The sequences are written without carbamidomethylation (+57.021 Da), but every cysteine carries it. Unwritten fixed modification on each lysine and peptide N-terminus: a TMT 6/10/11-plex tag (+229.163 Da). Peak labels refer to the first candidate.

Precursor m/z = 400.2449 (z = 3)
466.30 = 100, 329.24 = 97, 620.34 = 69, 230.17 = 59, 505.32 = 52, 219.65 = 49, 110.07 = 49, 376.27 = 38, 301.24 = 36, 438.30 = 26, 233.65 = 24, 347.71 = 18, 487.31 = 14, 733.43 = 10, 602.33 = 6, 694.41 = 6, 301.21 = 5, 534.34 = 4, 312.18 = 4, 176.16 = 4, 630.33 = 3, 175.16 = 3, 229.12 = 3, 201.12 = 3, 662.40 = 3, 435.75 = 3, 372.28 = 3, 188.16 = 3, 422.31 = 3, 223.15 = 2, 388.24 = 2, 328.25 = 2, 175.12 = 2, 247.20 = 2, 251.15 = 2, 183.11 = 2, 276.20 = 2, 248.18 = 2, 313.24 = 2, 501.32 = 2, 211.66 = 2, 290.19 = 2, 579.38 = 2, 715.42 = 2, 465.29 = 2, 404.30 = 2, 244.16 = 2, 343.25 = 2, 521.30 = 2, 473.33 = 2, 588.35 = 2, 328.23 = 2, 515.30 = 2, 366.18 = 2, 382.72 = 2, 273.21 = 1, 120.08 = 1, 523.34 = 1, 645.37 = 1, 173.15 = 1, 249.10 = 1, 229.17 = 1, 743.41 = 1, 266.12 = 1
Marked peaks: 230.17 (tag ion), 244.16 (y2-H2O²⁺), 273.21 (a1), 301.21 (b1), 376.27 (y1), 487.31 (y2-H2O), 505.32 (y2), 694.41 (b5)
Call: AAPQPEK (probable, 95%)
PTMs: only the fixed ones
Precursor neutral mass: 1197.713 Da

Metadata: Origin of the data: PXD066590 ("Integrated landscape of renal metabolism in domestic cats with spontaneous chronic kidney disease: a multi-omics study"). The sample analysed here came from Felis catus. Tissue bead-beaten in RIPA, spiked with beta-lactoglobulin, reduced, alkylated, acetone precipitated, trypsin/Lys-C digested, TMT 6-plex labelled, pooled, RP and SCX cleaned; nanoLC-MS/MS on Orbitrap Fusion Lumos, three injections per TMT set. Sample conditions: material: kidney cortex. Digestion was done with trypsin. The instrument in this experiment was Orbitrap Fusion Lumos.